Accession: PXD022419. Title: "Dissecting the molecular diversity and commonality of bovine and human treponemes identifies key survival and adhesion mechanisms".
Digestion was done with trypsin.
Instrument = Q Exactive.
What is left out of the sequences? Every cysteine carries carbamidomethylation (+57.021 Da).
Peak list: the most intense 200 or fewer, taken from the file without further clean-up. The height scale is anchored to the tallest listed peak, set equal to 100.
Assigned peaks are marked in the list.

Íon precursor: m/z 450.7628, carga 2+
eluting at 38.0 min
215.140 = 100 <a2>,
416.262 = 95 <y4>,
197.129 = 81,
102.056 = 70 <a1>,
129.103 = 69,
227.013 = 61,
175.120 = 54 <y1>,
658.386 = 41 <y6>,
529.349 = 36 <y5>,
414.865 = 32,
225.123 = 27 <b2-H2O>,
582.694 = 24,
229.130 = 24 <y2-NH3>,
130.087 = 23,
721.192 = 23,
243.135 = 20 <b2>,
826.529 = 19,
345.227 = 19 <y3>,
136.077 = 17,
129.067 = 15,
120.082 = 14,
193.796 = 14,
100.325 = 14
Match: EIEIAVAR (99%)
Share of listed intensity explained: 54% | Bonds covered: 5 of 7 | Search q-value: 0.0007 | Source protein: Orotate phosphoribosyltransferase (pyrE, A0AA87NTF4) | Neutral mass: 899.511 Da | Order taken from the database: E1-I2, V6-A7